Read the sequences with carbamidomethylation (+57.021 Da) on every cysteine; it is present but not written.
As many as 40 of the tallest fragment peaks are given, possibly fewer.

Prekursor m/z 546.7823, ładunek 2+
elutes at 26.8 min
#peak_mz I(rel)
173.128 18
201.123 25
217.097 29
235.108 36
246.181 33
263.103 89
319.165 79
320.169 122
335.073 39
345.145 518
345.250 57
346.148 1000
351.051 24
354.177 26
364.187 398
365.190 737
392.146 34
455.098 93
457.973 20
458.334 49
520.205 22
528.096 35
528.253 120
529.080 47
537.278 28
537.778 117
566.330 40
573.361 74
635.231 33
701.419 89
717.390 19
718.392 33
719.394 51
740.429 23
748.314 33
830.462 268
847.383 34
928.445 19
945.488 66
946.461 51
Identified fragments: y_2 +VK (246.181) | y_3 +V (345.250) | y_4 +I (458.334) | y_5 +D (573.361) | y_6 +Q (701.419) | y_7 +E (830.462) | y_8 +D (945.488) | b_2 +FD (263.103) | b_3 +E (392.146) | b_4 +Q (520.205) | b_5 +D (635.231) | b_6 +I (748.314) | b_7 +V (847.383) | b_8-H2O (928.445) | a_2 (235.108) | parent-H2O(2+) (537.778)
ID: FDEQDIVVK
Estimated probability: 99%
Modified residues: none | Theoretical neutral mass: 1091.5499 Da | Precursor mass error: +0.1 ppm | Explained intensity: 23% | Cleavages seen: 7 of 8 | Neutral mass: 1091.550 Da

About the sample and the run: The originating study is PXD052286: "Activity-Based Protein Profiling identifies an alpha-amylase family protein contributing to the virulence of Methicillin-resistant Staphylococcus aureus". Sample species: Staphylococcus aureus. Recorded for this sample: strain: USA300 JE2; material: cells; medium: tryptic soy agar with 100 mM MgCl2; time: 24 h growth; extract: streptavidin enrichment of probe-labelled proteins. Digest: trypsin. For these measurements the instrument was LTQ Orbitrap and fragmentation was done by CID.